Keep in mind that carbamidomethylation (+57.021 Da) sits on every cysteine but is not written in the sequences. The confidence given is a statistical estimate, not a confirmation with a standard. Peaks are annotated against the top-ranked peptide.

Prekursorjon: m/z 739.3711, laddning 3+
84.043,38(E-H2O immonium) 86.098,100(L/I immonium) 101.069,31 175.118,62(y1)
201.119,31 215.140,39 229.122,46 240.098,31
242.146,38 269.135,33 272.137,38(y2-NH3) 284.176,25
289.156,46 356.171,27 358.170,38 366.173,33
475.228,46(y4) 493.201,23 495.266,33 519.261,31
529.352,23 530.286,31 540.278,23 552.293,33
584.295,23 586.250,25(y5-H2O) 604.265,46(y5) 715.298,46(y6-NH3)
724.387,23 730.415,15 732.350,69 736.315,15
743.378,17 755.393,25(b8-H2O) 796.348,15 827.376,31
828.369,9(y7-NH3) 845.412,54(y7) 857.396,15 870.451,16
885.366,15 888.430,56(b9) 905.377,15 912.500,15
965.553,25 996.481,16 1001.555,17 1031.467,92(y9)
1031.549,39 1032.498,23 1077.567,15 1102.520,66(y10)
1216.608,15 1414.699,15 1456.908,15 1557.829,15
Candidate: TTLGASLEDLLAGELQEGENR
Certainty: 90%
Other possibilities: none close
Modifications: none
Calculated mass: 2215.0968 Da
Explained intensity: 39%
Source protein: Na(+)-translocating NADH-quinone reductase subunit A (nqrA, A6T521)
Residues: 278-298
Organism: Klebsiella pneumoniae

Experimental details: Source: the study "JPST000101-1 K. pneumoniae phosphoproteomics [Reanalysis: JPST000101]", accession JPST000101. Species: Klebsiella pneumoniae. Sample conditions: extract: phosphopeptide enrichment. Protein digestion was performed with trypsin. Instrument for these spectra: TripleTOF 5600.